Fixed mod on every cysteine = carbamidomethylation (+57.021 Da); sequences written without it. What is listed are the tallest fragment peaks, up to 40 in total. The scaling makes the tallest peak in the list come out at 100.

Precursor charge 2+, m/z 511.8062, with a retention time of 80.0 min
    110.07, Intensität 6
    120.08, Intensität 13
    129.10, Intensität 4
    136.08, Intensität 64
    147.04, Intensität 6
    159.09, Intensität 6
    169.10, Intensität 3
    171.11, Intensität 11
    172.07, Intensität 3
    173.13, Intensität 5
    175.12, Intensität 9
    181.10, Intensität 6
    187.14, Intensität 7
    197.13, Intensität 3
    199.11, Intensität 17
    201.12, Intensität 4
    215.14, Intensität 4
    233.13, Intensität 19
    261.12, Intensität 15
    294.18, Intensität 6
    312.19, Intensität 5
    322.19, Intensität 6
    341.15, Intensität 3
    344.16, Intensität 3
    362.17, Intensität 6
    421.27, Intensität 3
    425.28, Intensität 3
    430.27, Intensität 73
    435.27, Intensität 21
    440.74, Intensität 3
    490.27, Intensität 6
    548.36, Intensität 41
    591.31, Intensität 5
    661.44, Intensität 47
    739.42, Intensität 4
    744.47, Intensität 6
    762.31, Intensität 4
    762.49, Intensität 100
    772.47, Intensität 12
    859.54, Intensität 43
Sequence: TPYLLFIR - 0.95
Calculated monoisotopic mass: 1021.5961 Da
Precursor mass error: +1.8 ppm
Intensity explained: 39%
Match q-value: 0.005
Measured neutral mass: 1021.598 Da
Residues the ladder does not order: T1-P2, F6-I7
Annotation:
120.08: F immonium
136.08: Y immonium
171.11: a2
175.12: y1
181.10: b2-H2O
199.11: b2
344.16: b3-H2O
362.17: b3
435.27: y3
548.36: y4
661.44: y5

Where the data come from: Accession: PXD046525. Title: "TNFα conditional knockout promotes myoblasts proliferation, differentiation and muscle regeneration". Species sampled: Mus musculus. Sample details: material: primary myoblasts; genotype: floxed control (Tnf flox); time: 2 days differentiation; extract: cytoplasmic protein fraction. Proteins were subjected to digestion with trypsin. MS/MS on Orbitrap Exploris 480, fragmentation by HCD.